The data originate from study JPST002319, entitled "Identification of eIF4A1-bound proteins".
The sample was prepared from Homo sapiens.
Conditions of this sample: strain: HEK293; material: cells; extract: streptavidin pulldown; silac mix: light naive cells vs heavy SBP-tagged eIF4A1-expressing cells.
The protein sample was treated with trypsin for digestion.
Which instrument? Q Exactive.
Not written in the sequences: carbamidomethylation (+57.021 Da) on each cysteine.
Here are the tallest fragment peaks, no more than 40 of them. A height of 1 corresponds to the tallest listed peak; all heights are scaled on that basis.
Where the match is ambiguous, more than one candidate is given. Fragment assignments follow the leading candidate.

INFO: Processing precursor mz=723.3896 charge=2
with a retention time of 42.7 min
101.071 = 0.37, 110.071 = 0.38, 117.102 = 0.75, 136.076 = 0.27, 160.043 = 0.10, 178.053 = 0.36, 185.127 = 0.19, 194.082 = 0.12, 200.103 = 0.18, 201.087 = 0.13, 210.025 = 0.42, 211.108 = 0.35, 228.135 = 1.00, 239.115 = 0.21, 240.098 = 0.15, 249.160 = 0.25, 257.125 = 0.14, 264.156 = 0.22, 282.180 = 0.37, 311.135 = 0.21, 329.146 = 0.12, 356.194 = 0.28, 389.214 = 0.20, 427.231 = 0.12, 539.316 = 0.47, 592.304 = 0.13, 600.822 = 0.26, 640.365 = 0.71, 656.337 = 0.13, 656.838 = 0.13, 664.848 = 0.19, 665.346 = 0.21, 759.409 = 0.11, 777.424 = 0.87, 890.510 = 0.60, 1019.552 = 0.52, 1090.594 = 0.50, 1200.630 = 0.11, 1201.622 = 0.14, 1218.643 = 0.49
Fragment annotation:
ion	m/z
y_1	185.127
y_2	282.180
y_5	539.316
y_6	640.365
y_7	777.424
y_7++	389.214
y_8	890.510
y_9	1019.552
y_10	1090.594
y_11	1218.643
b_2	228.135
b_3	356.194
b_4	427.231
y_7-H2O	759.409
y_11-H2O	1200.630
y_11-NH3	1201.622
y_11-H2O++	600.822
y_12-H2O++	664.848
y_12-NH3++	665.346
b_2-NH3	211.108
internal QA	200.103
internal AE	201.087
internal HT	239.115
internal QQ	257.125
internal QAE-H2O	311.135
internal QAE	329.146
immonium Q	101.071
immonium H	110.071
Interpretation: VQQAELHTGSLPR(+10) (secure, 99%)
Monoisotopic mass: 1444.7662 Da | Precursor mass error: -1.1 ppm | Backbone bonds with an ion: 9 of 12 | From protein: Acetyl-CoA carboxylase 1 (ACACA, Q13085) | Species: Homo sapiens | Measured neutral mass: 1444.765 Da | Order taken from the database: V1-Q2, G9-L11